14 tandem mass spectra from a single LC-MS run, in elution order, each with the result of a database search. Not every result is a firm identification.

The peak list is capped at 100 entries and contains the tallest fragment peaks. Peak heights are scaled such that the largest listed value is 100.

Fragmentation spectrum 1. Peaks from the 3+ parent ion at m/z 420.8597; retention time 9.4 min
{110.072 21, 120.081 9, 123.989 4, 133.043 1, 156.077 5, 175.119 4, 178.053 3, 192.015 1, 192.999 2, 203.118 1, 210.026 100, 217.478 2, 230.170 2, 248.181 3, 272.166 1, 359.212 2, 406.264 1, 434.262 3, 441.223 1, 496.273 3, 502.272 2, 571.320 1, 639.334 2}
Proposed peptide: (+229.16)-GFHC(+57.02)ESSAH 45% or none of these 55%
Peak identities: imm. H = 110.072; imm. F = 120.081; imm. C(cam) = 133.043; y1 = 156.077; intact tag = 230.170; a2 = 406.264; b2 = 434.262; b3 = 571.320

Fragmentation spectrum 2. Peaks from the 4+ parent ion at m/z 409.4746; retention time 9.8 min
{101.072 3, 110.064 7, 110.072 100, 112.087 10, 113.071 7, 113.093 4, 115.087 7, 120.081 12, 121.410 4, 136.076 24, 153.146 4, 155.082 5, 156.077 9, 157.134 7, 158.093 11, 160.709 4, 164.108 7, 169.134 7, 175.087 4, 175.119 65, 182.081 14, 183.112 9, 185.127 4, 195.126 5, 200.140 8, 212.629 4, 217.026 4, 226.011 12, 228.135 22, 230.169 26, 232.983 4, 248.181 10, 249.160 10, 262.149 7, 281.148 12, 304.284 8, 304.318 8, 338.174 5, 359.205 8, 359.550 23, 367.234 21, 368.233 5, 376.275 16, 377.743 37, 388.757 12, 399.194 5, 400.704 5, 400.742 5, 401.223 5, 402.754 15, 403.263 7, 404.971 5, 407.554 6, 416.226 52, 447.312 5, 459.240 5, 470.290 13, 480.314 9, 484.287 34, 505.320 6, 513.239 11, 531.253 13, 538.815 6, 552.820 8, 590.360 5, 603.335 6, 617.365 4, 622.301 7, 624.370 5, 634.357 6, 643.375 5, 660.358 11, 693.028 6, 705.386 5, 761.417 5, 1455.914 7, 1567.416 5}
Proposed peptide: (+229.16)-LRPHAYHN(+0.98)GPSR 90%
PTMs: a TMT 6/10/11-plex tag on the N-terminus and deamidation on N8
Calculated mass: 1633.8640 Da
Taxon: Rattus norvegicus
Peak identities: imm. H = 110.072; imm. R-NH3 = 112.087; imm. Y = 136.076; internal GP = 155.082; y1-NH3 = 158.093; y1 = 175.119; intact tag = 230.169; y2 = 262.149; y3 = 359.205; b4++ = 367.234; y4-NH3 = 399.194; b5++ = 402.754; precursor-H2O++++ = 404.971; y4 = 416.226; b6++ = 484.287; y5-H2O = 513.239; y5 = 531.253; b7++ = 552.820

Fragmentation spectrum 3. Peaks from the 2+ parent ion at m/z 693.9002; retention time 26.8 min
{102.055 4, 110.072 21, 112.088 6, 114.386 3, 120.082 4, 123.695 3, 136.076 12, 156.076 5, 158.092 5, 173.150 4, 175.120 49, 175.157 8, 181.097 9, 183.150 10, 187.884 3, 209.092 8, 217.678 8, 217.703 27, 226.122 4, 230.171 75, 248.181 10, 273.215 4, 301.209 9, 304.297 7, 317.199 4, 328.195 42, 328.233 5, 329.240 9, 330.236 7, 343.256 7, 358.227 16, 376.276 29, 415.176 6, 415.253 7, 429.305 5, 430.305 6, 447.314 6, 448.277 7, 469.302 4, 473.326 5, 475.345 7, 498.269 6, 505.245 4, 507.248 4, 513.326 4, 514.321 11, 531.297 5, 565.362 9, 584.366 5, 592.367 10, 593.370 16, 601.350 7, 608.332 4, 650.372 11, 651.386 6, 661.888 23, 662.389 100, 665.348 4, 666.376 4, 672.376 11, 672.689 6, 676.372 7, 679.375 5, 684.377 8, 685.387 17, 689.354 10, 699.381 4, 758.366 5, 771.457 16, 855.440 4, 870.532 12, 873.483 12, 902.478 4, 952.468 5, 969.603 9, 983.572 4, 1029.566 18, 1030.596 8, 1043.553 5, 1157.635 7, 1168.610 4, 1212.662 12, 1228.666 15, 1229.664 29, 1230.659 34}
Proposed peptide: (+229.16)-QGVSAVVVGADR 99%
PTMs: a TMT 6/10/11-plex tag on the N-terminus
Calculated mass: 1385.7830 Da
Peak identities: imm. R-NH3 = 112.088; y1-NH3 = 158.092; y1 = 175.120; intact tag = 230.171; a1 = 330.236; b1 = 358.227; b2 = 415.253; b3 = 514.321; b4 = 601.350; b5 = 672.376; precursor-NH3++ = 685.387; b6 = 771.457; b7 = 870.532; y9 = 873.483; b8 = 969.603; y11 = 1029.566; b11 = 1212.662

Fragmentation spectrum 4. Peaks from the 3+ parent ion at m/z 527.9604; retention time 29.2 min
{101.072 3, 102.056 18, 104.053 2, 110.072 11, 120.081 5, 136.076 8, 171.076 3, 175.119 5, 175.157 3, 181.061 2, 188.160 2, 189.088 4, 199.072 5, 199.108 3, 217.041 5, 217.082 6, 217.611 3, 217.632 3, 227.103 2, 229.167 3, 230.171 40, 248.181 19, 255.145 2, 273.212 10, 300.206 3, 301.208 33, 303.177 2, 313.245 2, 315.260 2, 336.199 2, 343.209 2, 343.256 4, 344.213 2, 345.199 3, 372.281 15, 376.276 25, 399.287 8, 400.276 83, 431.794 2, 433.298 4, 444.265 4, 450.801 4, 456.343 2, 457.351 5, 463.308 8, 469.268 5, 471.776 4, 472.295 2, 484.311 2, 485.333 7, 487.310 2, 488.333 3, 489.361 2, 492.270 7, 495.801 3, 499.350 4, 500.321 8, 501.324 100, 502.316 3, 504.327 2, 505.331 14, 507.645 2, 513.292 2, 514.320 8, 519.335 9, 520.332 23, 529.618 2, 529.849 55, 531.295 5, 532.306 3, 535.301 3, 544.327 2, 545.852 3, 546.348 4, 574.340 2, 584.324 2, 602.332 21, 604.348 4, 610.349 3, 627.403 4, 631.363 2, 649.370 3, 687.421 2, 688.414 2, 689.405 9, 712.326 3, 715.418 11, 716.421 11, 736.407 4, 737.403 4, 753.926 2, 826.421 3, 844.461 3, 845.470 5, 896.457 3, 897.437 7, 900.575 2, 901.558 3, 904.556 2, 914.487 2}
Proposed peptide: (+229.16)-DVSALESEGSK(+229.16) via the M+2 peak 99%
PTMs: a TMT 6/10/11-plex tag on the N-terminus and a TMT 6/10/11-plex tag on K11
Calculated mass: 1578.8507 Da
Taxon: Rattus norvegicus
Peak identities: imm. E = 102.056; intact tag = 230.171; b1 = 345.199; y1 = 376.276; b2 = 444.265; y2 = 463.308; y3-H2O = 502.316; b3-H2O = 513.292; y3 = 520.332; b3 = 531.295; a4 = 574.340; b4-H2O = 584.324; b4 = 602.332; y4-H2O = 631.363; y4 = 649.370; a5 = 687.421; b5 = 715.418; b5 isotope = 716.421; y5 = 736.407; b6 = 844.461; b6 isotope = 845.470

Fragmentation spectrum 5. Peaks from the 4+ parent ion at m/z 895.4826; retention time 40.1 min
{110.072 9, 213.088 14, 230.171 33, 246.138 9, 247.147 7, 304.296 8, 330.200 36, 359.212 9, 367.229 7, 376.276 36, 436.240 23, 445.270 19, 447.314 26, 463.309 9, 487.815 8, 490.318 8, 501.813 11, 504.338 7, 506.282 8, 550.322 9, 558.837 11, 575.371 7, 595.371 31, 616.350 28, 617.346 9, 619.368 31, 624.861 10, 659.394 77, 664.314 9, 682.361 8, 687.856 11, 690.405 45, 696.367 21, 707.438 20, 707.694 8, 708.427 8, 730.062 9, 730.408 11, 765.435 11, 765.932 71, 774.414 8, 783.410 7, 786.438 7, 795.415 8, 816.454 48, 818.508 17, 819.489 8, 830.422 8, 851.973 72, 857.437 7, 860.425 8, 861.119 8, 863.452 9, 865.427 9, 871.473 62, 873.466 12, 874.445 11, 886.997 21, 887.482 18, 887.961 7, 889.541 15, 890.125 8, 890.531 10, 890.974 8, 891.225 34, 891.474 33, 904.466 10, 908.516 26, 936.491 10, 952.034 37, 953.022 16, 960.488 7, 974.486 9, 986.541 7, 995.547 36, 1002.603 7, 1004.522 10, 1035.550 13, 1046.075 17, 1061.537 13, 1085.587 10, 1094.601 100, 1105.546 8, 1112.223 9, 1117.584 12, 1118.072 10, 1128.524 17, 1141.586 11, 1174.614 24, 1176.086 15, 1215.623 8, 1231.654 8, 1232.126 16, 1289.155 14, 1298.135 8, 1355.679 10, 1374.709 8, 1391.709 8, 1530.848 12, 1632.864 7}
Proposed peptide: EFIAK(+229.16)AINDC(+57.02)PTSSLATPEDK(+229.16)EQAQK(+229.16) 99%
PTMs: a TMT 6/10/11-plex tag on K5, carbamidomethylation on C10, a TMT 6/10/11-plex tag on K21 and a TMT 6/10/11-plex tag on K26
Calculated mass: 3577.8906 Da
Peak identities: intact tag = 230.171; y1 = 376.276; b6++ = 445.270; b7++ = 501.813; y2 = 504.338; b8-NH3++ = 550.322; b8++ = 558.837; y3 = 575.371; y6++ = 595.371; b9++ = 616.350; b10-NH3++ = 687.856; b10++ = 696.367; y16+++ = 730.062; y9++ = 765.932; y17+++ = 783.410; b12++ = 795.415; y10++ = 816.454; b5 = 818.508; b13-NH3++ = 830.422; y11++ = 851.973; b6 = 889.541; precursor-H2O++++ = 890.974; precursor-NH3++++ = 891.225; precursor-NH3++++ isotope = 891.474; y12++ = 908.516; y13++ = 952.034; y14-H2O++ = 986.541; y14++ = 995.547; y15++ = 1046.075; y16-H2O++ = 1085.587; y16++ = 1094.601; y17++ = 1174.614; y18++ = 1232.126; y19++ = 1289.155; b10-NH3 = 1374.709; b10 = 1391.709; y9 = 1530.848

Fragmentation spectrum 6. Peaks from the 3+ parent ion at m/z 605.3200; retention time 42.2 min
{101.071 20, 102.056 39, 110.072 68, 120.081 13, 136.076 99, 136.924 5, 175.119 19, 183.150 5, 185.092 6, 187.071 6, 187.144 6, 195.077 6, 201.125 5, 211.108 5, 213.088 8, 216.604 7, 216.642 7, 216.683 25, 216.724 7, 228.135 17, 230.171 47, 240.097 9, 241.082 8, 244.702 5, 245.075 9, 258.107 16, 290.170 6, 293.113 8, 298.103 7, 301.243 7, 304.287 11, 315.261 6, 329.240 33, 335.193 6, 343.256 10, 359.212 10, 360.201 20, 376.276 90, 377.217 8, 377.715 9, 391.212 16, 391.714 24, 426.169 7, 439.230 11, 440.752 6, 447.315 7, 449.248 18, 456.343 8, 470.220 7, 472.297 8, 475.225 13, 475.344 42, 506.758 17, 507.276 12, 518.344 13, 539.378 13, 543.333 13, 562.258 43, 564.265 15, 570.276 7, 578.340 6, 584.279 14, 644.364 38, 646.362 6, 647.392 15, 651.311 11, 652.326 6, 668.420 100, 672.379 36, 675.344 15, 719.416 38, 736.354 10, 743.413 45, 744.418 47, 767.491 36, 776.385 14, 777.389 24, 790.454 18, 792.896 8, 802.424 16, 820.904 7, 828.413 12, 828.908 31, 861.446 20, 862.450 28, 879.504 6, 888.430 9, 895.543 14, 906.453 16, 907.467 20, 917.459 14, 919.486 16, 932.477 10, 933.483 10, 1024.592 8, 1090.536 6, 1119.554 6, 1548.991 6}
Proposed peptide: (+229.16)-ILAC(+57.02)DDLDEAAK(+229.16) with a sodium ion in place of a proton (+21.982 Da); the site is not settled 40% or none of these 60%
Peak identities: imm. E = 102.056; intact tag = 230.171; a1 = 315.261; b1 = 343.256; y1 = 376.276; y2 = 447.315; y6++ = 449.248; b2 = 456.343; y7++ = 506.758; y3 = 518.344; y8++ = 564.265; y4 = 647.392; y11++ = 736.354; b5 = 802.424; precursor++ = 907.467; b6 = 917.459

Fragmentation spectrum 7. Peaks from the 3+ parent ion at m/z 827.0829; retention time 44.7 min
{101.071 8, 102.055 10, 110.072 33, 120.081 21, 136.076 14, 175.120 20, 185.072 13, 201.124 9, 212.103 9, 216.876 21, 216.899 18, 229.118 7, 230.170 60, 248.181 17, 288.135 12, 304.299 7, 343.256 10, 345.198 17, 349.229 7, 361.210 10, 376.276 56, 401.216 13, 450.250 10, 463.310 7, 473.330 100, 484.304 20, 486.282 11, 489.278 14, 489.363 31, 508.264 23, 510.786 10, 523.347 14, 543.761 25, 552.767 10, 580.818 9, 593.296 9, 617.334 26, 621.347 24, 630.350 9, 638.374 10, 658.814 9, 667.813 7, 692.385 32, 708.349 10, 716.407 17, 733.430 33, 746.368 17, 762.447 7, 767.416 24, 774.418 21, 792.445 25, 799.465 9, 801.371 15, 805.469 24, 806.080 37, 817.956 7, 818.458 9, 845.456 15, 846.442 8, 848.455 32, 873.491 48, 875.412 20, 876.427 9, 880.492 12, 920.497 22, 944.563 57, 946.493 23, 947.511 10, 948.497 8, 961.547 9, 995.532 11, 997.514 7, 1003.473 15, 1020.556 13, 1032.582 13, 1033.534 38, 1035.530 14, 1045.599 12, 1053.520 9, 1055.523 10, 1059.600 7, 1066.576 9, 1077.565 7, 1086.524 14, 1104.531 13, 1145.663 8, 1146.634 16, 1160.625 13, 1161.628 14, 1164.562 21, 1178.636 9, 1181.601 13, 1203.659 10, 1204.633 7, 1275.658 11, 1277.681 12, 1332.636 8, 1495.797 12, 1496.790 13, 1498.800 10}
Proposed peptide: (+229.16)-QQMEEQTVELSTEVQSLNR via the M+1 peak 99%
PTMs: a TMT 6/10/11-plex tag on the N-terminus
Calculated mass: 2477.2271 Da
Taxon: Rattus norvegicus
Peak identities: imm. Q = 101.071; imm. E = 102.055; y1 = 175.120; intact tag = 230.170; b2 = 486.282; y4 = 489.278; y9-H2O++ = 508.264; b3 = 617.334; y6 = 716.407; b4 = 746.368; y7 = 845.456; b5 = 875.412; y8 = 946.493; b6 = 1003.473; y9 = 1033.534; b7-H2O = 1086.524; b7 = 1104.531; y10 = 1146.634; y11 = 1275.658; b9 = 1332.636

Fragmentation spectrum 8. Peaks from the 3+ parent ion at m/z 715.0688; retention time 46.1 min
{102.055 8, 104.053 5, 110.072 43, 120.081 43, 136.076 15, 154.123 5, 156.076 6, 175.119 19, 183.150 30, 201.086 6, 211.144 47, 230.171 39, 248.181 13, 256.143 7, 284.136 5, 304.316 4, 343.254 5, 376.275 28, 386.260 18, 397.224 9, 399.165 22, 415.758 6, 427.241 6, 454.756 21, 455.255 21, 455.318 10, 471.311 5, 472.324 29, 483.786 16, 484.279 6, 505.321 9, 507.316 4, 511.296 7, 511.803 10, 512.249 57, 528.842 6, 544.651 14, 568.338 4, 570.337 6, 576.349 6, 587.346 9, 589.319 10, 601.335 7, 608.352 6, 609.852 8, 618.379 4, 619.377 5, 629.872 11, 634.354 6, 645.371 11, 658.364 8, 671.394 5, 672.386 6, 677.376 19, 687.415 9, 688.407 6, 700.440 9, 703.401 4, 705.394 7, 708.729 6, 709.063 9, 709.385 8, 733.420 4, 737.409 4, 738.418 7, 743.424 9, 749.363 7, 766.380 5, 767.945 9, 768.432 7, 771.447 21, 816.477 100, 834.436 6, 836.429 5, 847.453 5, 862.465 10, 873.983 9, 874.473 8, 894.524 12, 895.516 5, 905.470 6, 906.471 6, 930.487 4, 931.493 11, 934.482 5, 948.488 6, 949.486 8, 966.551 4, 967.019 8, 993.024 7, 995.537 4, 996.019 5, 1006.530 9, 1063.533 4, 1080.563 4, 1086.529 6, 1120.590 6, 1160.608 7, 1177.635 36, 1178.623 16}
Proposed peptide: (+229.16)-VEAELHLLTAEEAEK(+229.16) via the M+3 peak 90%
PTMs: a TMT 6/10/11-plex tag on the N-terminus and a TMT 6/10/11-plex tag on K15
Calculated mass: 2139.1829 Da
Peak identities: imm. E = 102.055; imm. H = 110.072; intact tag = 230.171; y1 = 376.275; b6++ = 454.756; b6++ isotope = 455.255; y2 = 505.321; b7++ = 511.296; y3 = 576.349; b4 = 658.364; y4 = 705.394; b11-H2O++ = 709.385; y11-NH3++ = 733.420; b5 = 771.447; y5 = 834.436; y6 = 905.470; y14++ = 906.471; y7 = 1006.530

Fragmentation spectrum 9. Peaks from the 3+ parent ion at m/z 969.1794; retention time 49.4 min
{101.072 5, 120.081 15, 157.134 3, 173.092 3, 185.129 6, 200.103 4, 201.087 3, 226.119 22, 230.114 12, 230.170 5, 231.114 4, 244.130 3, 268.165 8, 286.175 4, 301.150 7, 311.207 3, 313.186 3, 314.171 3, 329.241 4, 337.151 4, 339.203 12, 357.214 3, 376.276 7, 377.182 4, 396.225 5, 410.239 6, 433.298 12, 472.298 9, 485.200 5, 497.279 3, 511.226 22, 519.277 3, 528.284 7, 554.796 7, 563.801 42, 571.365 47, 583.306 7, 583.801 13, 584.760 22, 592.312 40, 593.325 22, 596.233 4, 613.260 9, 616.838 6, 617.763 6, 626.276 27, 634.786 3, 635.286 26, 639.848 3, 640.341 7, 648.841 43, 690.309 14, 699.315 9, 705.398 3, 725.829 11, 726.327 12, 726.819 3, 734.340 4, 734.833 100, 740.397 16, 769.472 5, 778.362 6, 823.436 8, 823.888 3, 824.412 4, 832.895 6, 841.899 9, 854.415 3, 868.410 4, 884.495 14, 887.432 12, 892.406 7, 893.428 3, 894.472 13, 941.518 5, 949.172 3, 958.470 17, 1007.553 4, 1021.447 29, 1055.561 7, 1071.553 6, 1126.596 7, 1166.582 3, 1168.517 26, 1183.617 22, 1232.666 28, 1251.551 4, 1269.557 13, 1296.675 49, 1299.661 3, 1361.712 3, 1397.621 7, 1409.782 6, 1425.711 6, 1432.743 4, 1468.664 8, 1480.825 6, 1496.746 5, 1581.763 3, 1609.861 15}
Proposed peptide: (+229.16)-LEVPTDGNAGLLAEPQIAM(+15.99)FC(+57.02)GK(+229.16) 99%
PTMs: a TMT 6/10/11-plex tag on the N-terminus, oxidation on M19, carbamidomethylation on C21 and a TMT 6/10/11-plex tag on K23
Calculated mass: 2904.5131 Da
Taxon: Rattus norvegicus
Peak identities: imm. Q = 101.072; imm. F = 120.081; intact tag = 230.170; internal QIA = 313.186; internal LAE = 314.171; internal PQI = 339.203; y1 = 376.276; internal PQIA = 410.239; y2 = 433.298; b2 = 472.298; internal PTDGN = 485.200; b3 = 571.365; y3 = 593.325; y9-CH4SO++ = 616.838; y9++ = 648.841; y4 = 740.397; b5 = 769.472; y5-CH4SO = 823.436; b6 = 884.495; y5 = 887.432; y6-CH4SO = 894.472; b7 = 941.518; y6 = 958.470; y7-CH4SO = 1007.553; b8 = 1055.561; y7 = 1071.553; b9 = 1126.596; b10-NH3 = 1166.582; b10 = 1183.617; y9-CH4SO = 1232.666; y10-CH4SO = 1361.712; b12 = 1409.782; y10 = 1425.711; y11-CH4SO = 1432.743; b13 = 1480.825; y11 = 1496.746; b14 = 1609.861

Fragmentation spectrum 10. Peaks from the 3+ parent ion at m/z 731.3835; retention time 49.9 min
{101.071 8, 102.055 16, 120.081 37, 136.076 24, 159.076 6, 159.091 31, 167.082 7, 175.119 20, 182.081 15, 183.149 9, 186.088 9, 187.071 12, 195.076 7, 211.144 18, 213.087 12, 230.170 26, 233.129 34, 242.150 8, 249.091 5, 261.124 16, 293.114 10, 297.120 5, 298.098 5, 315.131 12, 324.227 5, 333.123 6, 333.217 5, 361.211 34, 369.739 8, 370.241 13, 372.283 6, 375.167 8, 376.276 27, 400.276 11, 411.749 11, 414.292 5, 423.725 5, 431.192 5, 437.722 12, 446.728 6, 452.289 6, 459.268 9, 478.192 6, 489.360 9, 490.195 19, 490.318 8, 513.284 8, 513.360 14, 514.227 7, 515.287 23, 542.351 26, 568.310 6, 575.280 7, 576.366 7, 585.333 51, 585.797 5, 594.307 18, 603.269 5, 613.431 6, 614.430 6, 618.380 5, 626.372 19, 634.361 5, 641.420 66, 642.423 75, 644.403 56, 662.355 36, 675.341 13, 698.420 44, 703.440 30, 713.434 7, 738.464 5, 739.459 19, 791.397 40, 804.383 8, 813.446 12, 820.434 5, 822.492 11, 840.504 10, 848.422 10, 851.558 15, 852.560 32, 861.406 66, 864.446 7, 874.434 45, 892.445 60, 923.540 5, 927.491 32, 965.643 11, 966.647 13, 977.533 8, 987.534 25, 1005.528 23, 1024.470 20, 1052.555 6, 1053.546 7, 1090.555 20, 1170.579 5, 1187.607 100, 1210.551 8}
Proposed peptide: (+229.16)-MPGFETIPYNDLPALER 99%
PTMs: a TMT 6/10/11-plex tag on the N-terminus
Calculated mass: 2191.1186 Da
Taxon: Rattus norvegicus
Peak identities: imm. E = 102.055; imm. F = 120.081; imm. Y = 136.076; y1 = 175.119; intact tag = 230.170; a1 = 333.217; b1 = 361.211; internal PYN = 375.167; internal PGFE = 431.192; internal PYND = 490.195; b3 = 515.287; y5-NH3 = 568.310; y5 = 585.333; y10-NH3++ = 585.797; y10++ = 594.307; a4 = 634.361; b4 = 662.355; y6 = 698.420; b5 = 791.397; y7 = 813.446; a6 = 864.446; b6-H2O = 874.434; b6 = 892.445; y8 = 927.491; a7 = 977.533; b7 = 1005.528; y9 = 1090.555; y10-NH3 = 1170.579; y10 = 1187.607

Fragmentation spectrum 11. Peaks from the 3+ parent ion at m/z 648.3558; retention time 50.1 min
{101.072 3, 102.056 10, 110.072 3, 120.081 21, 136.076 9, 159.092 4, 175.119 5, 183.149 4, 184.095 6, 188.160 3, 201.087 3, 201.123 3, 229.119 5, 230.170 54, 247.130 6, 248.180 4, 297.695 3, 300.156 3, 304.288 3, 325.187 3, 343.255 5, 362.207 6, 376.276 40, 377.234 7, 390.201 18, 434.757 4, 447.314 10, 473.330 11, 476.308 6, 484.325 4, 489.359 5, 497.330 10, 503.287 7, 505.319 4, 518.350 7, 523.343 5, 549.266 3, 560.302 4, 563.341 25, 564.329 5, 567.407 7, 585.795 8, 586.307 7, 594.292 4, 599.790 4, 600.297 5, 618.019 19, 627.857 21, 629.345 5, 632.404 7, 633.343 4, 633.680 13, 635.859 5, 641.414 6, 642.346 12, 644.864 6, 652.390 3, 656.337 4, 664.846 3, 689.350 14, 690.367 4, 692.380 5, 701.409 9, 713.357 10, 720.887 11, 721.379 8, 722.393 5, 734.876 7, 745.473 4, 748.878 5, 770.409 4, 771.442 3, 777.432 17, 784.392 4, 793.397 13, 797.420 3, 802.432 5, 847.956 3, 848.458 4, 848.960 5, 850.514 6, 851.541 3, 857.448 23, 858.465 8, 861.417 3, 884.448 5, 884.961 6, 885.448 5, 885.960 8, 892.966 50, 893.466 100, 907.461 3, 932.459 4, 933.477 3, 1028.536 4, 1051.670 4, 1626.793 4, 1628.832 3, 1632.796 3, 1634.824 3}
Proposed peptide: not identified

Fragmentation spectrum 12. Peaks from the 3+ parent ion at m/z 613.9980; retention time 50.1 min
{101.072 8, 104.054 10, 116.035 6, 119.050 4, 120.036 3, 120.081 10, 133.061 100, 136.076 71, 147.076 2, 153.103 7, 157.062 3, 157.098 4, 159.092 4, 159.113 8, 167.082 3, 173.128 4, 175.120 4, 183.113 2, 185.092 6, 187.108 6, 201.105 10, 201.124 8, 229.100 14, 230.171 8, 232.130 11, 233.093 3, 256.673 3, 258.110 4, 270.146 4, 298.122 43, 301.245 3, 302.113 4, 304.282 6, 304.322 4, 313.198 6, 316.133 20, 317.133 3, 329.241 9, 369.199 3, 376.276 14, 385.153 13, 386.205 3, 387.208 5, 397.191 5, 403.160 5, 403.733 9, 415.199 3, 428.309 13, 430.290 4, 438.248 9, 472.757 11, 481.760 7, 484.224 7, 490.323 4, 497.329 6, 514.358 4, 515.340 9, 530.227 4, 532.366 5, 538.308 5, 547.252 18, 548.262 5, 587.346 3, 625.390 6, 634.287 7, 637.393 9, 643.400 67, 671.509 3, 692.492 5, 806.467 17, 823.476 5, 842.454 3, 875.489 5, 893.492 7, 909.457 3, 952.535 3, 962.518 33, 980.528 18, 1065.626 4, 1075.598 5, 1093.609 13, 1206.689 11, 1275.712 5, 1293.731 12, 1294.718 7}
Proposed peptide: (+229.16)-VVSQYSSLLSPMSVN 99%
PTMs: a TMT 6/10/11-plex tag on the N-terminus
Calculated mass: 1838.9651 Da
Taxon: Rattus norvegicus
Peak identities: imm. Q = 101.072; imm. M = 104.054; y1-NH3 = 116.035; y1 = 133.061; imm. Y = 136.076; internal SP-CO = 157.098; internal VS-CO = 159.113; internal SP-H2O = 167.082; internal SL-CO = 173.128; internal SL-H2O = 183.113; internal SP = 185.092; internal VS = 187.108; internal PM-CO = 201.105; internal SL = 201.124; internal PM = 229.100; intact tag = 230.171; y2 = 232.130; internal SPM-H2O = 298.122; a1 = 301.245; internal SPM = 316.133; b1 = 329.241; internal PMSV = 415.199; b2 = 428.309; b3-H2O = 497.329; b3 = 515.340; y5-NH3 = 530.227; y5 = 547.252; b4-H2O = 625.390; y6 = 634.287; b4 = 643.400; b5 = 806.467; y8-H2O = 842.454; b6-H2O = 875.489; b6 = 893.492; a7 = 952.535; b7-H2O = 962.518; b7 = 980.528; b8-H2O = 1075.598; b8 = 1093.609; b9 = 1206.689; b10-H2O = 1275.712; b10 = 1293.731

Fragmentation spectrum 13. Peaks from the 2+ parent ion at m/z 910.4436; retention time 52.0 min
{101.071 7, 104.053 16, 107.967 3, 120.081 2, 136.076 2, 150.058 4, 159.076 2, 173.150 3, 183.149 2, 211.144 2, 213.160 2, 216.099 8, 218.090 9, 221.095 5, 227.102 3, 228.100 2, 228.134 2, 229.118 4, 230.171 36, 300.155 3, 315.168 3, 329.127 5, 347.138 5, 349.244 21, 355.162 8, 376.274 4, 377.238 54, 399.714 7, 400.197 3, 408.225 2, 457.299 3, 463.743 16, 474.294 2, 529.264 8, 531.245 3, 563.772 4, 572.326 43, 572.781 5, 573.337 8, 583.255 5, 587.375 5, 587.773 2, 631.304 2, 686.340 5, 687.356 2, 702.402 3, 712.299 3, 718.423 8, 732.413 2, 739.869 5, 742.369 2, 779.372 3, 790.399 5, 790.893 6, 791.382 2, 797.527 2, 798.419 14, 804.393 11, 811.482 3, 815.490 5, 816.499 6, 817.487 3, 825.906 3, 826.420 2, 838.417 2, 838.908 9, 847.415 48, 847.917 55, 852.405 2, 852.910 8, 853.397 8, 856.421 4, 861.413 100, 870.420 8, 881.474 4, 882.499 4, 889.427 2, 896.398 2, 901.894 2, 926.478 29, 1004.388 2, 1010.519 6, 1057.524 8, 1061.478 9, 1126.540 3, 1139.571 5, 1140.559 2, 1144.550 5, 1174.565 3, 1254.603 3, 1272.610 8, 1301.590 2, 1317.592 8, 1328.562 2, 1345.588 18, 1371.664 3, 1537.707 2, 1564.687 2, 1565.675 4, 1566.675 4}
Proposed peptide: (+229.16)-NLDPEQMSQVLDAM 99%
PTMs: a TMT 6/10/11-plex tag on the N-terminus
Calculated mass: 1818.8695 Da
Taxon: Rattus norvegicus
Peak identities: imm. Q = 101.071; imm. M = 104.053; y1 = 150.058; y2 = 221.095; intact tag = 230.171; b2 = 457.299; b3 = 572.326; b5 = 798.419; b6 = 926.478; b7 = 1057.524; b8-H2O = 1126.540; b8 = 1144.550; b9-H2O = 1254.603; b9 = 1272.610; y12-H2O = 1345.588

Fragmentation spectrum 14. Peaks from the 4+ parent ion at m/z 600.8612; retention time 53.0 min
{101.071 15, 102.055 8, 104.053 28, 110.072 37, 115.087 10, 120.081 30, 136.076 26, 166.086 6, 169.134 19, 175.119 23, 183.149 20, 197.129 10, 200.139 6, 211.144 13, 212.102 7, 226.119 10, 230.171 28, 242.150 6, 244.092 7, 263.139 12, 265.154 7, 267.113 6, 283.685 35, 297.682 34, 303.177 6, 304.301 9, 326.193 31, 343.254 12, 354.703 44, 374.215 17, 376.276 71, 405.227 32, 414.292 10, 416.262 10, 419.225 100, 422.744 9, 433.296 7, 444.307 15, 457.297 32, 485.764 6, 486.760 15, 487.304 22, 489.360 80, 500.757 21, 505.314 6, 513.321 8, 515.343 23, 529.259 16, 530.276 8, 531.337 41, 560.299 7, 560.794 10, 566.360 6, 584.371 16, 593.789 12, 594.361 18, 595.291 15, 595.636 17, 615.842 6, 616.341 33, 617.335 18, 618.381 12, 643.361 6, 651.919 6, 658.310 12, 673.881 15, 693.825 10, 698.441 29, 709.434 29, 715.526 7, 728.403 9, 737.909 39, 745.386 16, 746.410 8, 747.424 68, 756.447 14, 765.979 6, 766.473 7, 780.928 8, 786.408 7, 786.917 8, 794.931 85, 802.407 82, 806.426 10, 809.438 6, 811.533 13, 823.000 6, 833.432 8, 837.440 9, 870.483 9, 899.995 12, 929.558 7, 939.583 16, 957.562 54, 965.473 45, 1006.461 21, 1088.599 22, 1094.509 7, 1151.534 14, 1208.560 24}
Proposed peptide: (+229.16)-TISPQNIDILQNPLLIK(+229.16) with a sodium ion in place of a proton (+21.982 Da); the site is not settled 40% or none of these 60%
Peak identities: imm. Q = 101.071; intact tag = 230.171; y1 = 376.276; b2 = 444.307; y2 = 489.360; b3-H2O = 513.321; b3 = 531.337; y10++ = 709.434; y4 = 715.526; b5 = 756.447; y11++ = 765.979; y12++ = 823.000; b6 = 870.483

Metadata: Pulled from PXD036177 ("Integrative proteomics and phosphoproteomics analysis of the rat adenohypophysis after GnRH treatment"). The analysed material came from Rattus norvegicus. The study asks how gonadotropin-releasing hormone (GnRH) stimulation changes protein abundance and protein phosphorylation in the rat adenohypophysis, in relation to FSH synthesis and secretion. Male rats received a GnRH analog (gonadorelin) or served as negative controls, three pooled replicates per group. Samples were TMT-labelled, combined, fractionated by high-pH HPLC and analysed for the proteome and an IMAC-enriched phosphoproteome. Digestion was done with trypsin. Acquisition details: instrument Q Exactive HF, fragmentation HCD.